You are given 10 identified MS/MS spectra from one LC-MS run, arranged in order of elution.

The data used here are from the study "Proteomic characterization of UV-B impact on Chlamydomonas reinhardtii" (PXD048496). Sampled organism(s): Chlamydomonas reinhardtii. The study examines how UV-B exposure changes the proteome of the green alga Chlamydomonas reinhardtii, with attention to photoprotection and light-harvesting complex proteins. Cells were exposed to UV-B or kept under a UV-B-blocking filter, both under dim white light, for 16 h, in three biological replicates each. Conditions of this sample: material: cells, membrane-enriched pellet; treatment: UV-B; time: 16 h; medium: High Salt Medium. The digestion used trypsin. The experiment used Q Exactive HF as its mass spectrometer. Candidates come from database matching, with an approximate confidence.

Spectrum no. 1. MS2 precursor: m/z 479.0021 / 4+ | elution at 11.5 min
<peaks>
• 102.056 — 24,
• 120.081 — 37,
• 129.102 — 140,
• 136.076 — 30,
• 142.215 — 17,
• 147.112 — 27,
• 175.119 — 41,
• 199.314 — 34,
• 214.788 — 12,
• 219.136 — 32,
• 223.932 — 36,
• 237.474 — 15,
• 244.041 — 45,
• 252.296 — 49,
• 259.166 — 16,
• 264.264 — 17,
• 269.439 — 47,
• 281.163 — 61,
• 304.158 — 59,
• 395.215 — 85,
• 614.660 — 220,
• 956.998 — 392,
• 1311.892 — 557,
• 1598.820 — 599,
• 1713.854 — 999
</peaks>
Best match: AKDGRPVAEAELSREER, probability 90%
Fragment ions: 102.056: imm. E, 175.119: y1, 304.158: y2, 395.215: y6^2, 614.660: y16^3, 956.998: p^2, 1598.820: y14, 1713.854: y15

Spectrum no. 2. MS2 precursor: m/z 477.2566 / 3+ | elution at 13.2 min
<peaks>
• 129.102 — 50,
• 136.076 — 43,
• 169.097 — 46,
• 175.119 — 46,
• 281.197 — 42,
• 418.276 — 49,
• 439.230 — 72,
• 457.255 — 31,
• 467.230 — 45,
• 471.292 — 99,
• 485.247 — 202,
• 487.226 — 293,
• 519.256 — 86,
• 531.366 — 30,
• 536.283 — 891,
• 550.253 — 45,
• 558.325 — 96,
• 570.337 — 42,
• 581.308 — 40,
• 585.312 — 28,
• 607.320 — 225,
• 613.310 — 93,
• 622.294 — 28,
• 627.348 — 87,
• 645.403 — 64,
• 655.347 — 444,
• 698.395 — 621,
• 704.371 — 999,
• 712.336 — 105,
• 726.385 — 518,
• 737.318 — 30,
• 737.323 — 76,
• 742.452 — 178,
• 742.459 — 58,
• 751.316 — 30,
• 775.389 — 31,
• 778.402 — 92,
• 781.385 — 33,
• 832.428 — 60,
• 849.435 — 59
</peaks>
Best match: ERAQLGAPAPYTR, probability 99%
Fragment ions: 136.076: imm. Y, 169.097: int AP, 175.119: y1, 439.230: y3, 457.255: a4, 485.247: b4, 519.256: y4-17, 536.283: y4, 581.308: b5-17, 607.320: y5, 655.347: b6, 698.395: a7, 704.371: y6, 726.385: b7, 832.428: y8

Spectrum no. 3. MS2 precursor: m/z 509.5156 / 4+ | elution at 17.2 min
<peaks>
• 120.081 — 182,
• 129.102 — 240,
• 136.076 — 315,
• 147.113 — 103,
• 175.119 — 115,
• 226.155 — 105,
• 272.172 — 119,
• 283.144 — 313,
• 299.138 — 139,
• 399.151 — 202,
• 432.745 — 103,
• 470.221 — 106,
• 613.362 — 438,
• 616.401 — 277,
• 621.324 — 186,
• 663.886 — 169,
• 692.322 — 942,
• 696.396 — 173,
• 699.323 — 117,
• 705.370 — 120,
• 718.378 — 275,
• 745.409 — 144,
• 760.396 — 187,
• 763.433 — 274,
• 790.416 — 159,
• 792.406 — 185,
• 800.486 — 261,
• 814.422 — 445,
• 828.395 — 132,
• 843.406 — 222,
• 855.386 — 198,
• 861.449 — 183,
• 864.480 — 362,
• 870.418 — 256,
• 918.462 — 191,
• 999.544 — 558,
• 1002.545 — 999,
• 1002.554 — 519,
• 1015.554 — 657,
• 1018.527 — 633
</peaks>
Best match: FYPADDVPKPLSHNAVHK, probability 90%
Fragment ions: 120.081: imm. F, 129.102: y1-18, 136.076: imm. Y, 147.113: y1, 283.144: a2, 399.151: int PADD, 663.886: y12^2, 705.370: y6, 792.406: y7, 814.422: y15^2, 1002.545: y9

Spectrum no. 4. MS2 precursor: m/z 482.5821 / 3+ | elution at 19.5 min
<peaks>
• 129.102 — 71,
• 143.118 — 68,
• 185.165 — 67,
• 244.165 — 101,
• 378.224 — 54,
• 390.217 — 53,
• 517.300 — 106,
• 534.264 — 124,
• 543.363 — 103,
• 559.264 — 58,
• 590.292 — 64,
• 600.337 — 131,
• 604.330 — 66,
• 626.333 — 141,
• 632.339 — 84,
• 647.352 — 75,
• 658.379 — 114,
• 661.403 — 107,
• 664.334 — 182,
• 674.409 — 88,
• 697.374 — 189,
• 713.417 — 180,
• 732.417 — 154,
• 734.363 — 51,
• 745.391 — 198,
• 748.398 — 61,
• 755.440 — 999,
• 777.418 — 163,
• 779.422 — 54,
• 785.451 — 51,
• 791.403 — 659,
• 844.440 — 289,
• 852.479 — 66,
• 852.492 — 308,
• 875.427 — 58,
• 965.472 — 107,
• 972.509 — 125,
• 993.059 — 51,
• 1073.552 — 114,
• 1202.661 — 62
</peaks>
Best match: VIC[Carbamidomethyl]TQFASNLHR, probability 90%
Fragment ions: 185.165: a2, 626.333: y5, 697.374: y6, 844.440: y7, 972.509: y8, 1073.552: y9

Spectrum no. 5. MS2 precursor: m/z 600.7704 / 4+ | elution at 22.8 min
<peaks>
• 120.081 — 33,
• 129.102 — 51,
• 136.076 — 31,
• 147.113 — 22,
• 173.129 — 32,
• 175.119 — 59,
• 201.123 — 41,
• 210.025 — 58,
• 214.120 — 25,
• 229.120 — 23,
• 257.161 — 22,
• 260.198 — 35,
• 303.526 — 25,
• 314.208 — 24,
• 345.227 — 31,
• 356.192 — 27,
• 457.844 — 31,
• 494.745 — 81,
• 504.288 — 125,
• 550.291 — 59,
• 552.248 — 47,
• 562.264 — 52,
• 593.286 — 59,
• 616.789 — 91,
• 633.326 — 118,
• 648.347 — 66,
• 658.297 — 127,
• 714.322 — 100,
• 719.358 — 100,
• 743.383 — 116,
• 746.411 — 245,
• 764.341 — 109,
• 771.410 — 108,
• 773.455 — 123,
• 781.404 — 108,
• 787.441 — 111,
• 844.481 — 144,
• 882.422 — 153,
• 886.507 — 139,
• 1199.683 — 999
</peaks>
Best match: KPPGFAFM[Oxidation]EM[Oxidation]EDDRDAADAVR, probability 90%
Fragment ions: 120.081: imm. F, 175.119: y1, 257.161: y2-17, 345.227: y3, 494.745: y9^2, 552.248: y10^2, 616.789: y11^2

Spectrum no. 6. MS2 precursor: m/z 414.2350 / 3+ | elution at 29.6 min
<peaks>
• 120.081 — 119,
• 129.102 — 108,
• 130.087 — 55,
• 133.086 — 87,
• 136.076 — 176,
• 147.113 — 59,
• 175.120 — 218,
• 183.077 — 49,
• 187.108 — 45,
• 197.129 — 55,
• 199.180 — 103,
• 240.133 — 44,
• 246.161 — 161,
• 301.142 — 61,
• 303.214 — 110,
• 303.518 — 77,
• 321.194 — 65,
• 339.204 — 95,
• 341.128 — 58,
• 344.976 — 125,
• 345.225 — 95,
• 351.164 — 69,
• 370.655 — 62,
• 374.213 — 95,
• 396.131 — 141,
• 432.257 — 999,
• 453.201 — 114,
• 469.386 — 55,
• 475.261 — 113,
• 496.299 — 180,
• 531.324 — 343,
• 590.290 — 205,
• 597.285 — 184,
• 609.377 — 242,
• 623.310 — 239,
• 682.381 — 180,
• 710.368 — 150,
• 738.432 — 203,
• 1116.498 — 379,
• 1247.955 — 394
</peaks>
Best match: [Gln->pyro-Glu]-QKVEEIVSVAR, probability 99%
Fragment ions: 175.120: y1, 240.133: b2, 321.194: b3-18, 339.204: b3, 345.225: y3, 432.257: y4, 531.324: y5, 597.285: b5, 682.381: a6, 710.368: b6

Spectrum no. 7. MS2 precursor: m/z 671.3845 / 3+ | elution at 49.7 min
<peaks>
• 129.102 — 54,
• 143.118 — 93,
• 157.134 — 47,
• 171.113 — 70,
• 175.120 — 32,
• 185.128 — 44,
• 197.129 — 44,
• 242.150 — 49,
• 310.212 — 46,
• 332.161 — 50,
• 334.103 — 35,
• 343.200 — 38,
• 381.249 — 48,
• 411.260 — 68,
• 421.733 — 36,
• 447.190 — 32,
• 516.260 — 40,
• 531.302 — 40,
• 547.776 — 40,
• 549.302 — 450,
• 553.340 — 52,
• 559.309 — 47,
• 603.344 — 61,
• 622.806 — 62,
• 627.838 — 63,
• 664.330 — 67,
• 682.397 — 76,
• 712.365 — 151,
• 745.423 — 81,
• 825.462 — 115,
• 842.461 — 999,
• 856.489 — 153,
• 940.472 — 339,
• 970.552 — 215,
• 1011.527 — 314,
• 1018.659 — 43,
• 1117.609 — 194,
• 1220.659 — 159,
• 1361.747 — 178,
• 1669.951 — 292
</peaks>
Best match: AVATPVLAATFKPPTVAETK, probability 90%
Fragment ions: 129.102: y1-18, 143.118: a2, 171.113: b2, 197.129: int PV, 242.150: b3, 310.212: int PVL, 343.200: b4, 381.249: int PVLA, 411.260: int TPVL, 421.733: y8^2, 559.309: y10^2, 842.461: y8, 970.552: y9, 1117.609: y10, 1669.951: y16
Looks chimeric with: AIM[Oxidation]ADLYPSFAK [z=2] - 185.128: b2, 332.161: b3, 549.302: y5, 712.365: y6, 940.472: y8

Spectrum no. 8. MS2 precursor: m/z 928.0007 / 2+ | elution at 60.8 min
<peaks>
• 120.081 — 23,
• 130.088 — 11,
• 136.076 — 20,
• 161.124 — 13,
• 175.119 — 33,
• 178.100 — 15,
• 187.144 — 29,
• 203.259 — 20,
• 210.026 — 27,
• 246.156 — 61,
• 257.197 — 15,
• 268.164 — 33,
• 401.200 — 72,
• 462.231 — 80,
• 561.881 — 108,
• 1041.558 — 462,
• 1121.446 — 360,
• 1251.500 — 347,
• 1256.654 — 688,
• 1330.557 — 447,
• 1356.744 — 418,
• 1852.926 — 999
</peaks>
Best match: TLGEVVSQLGPIGGSVDAR, probability 90%
Fragment ions: 175.119: y1, 187.144: a2, 246.156: y2, 268.164: int LGP, 401.200: b4, 1041.558: y11, 1256.654: y13

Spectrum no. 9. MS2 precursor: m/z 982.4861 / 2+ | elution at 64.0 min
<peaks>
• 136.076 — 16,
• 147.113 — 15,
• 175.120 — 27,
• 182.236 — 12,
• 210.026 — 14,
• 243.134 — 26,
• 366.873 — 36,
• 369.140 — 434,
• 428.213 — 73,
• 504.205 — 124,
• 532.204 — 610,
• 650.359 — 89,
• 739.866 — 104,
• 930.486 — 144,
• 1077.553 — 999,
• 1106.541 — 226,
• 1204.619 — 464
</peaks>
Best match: [Gln->pyro-Glu]-QEQYLEIPSDKIEFNK, probability 90%
Fragment ions: 136.076: imm. Y, 147.113: y1, 243.134: int LE, 369.140: b3, 428.213: int PSDK, 504.205: a4, 532.204: b4, 1077.553: y9

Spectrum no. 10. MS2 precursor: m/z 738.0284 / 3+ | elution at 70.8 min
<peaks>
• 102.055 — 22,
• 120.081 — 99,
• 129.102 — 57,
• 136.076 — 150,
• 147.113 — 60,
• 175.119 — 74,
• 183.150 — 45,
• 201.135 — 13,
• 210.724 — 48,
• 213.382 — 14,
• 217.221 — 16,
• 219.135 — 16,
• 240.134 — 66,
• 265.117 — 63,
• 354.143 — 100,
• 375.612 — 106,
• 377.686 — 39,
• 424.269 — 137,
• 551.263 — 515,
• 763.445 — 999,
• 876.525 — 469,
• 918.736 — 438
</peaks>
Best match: RPAVPLELYEFEGC[Carbamidomethyl]PFC[Carbamidomethyl]K, probability 90%
Fragment ions: 102.055: imm. E, 120.081: imm. F, 129.102: y1-18, 136.076: imm. Y, 147.113: y1, 424.269: b4, 551.263: y4, 763.445: b7, 876.525: b8